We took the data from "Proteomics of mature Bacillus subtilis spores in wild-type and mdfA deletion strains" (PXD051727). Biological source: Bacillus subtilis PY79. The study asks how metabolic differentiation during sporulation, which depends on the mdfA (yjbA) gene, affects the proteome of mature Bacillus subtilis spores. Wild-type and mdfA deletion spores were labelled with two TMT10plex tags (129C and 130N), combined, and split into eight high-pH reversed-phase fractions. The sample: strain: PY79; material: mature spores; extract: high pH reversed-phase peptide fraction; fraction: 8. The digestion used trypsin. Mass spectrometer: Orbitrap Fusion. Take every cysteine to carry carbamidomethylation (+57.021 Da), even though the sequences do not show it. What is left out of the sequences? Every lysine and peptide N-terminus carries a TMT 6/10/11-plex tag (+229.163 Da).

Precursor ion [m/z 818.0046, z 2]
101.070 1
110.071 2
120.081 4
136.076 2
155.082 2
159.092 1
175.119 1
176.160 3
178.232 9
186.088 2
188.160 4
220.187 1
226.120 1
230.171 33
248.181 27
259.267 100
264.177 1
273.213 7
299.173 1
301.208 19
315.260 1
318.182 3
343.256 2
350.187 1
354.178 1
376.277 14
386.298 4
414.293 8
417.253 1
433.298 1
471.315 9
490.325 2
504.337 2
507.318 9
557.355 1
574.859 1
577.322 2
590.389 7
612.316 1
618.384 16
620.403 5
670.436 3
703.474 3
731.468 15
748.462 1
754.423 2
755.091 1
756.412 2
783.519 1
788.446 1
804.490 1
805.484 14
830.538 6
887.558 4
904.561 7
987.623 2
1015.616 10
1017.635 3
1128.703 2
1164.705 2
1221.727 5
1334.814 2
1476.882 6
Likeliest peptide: AIGFLVGQIMK (confidence 99%)
Modified residues: only the fixed ones; Monoisotopic mass: 1633.9995 Da; Precursor error: -3.0 ppm; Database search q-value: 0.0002; Source protein: Aspartyl/glutamyl-tRNA(Asn/Gln) amidotransferase subunit B (gatB, O30509); Position in protein: 444-454; Observed mass: 1633.995 Da
Peak assignments:
ion	m/z
y1	376.277
y2	507.318
y3	620.403
y4	748.462
y5	805.484
y7	1017.635
y8	1164.705
y9	1221.727
y10	1334.814
b1	301.208
b2	414.293
b3	471.315
b4	618.384
b5	731.468
b6	830.538
b7	887.558
b8	1015.616
b9	1128.703
a1	273.213
a2	386.298
a4	590.389
a5	703.474
a8	987.623
int GQ	186.088
int GQI	299.173
int IGF	318.182
int GFLV	417.253
Imm-Q	101.070
Imm-F	120.081
tag ion	230.171